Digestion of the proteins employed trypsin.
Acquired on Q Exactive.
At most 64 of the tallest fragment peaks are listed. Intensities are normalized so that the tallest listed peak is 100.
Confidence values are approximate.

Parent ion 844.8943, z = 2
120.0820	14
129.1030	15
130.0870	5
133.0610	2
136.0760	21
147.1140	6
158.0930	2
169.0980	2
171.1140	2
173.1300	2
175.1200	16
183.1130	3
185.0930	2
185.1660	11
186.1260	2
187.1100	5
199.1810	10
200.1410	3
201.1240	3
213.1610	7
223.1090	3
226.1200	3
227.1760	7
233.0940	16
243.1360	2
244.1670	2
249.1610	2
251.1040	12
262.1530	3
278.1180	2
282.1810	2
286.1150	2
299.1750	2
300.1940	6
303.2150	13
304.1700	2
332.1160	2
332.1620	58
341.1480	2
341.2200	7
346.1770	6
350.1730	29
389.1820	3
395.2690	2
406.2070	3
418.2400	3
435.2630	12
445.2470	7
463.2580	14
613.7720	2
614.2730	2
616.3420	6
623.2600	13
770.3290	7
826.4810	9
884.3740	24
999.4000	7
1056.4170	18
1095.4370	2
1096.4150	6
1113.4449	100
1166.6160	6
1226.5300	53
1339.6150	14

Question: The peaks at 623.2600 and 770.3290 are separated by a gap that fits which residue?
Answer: The match is phenylalanine (F): gap 147.0690, residue mass 147.0684.

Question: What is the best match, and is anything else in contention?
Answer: YSVIIGGDNFGC(cam)GSSR
Est. probability: 0.99
Lower-ranked matches: none in contention

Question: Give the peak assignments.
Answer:
y1 175.1200
y2 262.1530
y4 406.2070
y6 623.2600
y7 770.3290
y8 884.3740
y9 999.4000
y10 1056.4170
y11 1113.4449
y12 1226.5300
y12^2 613.7720
y13 1339.6150
b2 251.1040
b3 350.1730
b4 463.2580
y1-NH3 158.0930
y4-NH3 389.1820
y11-H2O 1095.4370
y11-NH3 1096.4150
b2-H2O 233.0940
b3-H2O 332.1620
b4-H2O 445.2470
a2 223.1090
a4 435.2630
internal-SV-H2O 169.0980
internal-IG 171.1140
internal-VI-CO 185.1660
internal-SV 187.1100
internal-II-CO 199.1810
internal-VI 213.1610
internal-II 227.1760
internal-SVI-H2O 282.1810
internal-SVI 300.1940
internal-IIGG 341.2200
Imm-F 120.0820
Imm-Y 136.0760
y12^2+i 614.2730

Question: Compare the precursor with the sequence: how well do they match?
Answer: Calculated m/z: 844.8885; error: +6.9 ppm.